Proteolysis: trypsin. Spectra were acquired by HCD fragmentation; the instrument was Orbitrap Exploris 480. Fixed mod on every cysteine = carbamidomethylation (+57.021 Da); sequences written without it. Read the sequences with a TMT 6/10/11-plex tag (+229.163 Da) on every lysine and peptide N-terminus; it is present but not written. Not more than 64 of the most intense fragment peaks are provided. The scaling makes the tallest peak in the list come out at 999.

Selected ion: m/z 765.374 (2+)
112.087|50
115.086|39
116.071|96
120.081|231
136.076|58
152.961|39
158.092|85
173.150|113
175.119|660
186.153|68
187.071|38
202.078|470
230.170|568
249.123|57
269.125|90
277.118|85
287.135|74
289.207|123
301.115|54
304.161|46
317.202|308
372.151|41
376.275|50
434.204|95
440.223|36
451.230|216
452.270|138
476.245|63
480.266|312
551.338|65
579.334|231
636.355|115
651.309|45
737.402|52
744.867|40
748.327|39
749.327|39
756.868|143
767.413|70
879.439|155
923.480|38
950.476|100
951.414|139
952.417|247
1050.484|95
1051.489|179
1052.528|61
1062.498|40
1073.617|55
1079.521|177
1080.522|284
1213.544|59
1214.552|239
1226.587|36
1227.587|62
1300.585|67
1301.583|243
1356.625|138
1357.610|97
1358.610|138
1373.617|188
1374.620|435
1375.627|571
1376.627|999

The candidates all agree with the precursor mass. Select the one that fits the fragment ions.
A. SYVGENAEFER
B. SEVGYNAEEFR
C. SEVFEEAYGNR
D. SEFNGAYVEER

A, SYVGENAEFER. Ion types: b and y; matched: 15 for A, 8 for B, 4 for C and 5 for D.

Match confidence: 0.99
Ion assignments:
| m/z | ion |
|---|---|
| 175.119 | y1 |
| 230.170 | tag ion |
| 480.266 | b2 |
| 317.202 | b1 |
| 120.081 | immonium F |
| 579.334 | b3 |
| 451.230 | y3 |
| 1079.521 | b8 |
| 879.439 | b6 |
| 756.868 | precursor-NH3(2+) |
| 951.414 | y8 |
| 452.270 | a2 |
| 289.207 | a1 |
| 636.355 | b4 |
| 950.476 | b7 |
| 434.204 | y3-NH3 |
| 1050.484 | y9 |
| 158.092 | y1-NH3 |
| 287.135 | y2-NH3 |
| 551.338 | a3 |
| 1213.544 | y10 |
| 136.076 | immonium Y |
| 301.115 | int. GEN |
| 112.087 | immonium R-NH3 |
| 304.161 | y2 |
| 651.309 | y5 |
| 372.151 | int. GENA |
| 1062.498 | b8-NH3 |
| 748.327 | y6-NH3 |
| 1226.587 | b9 |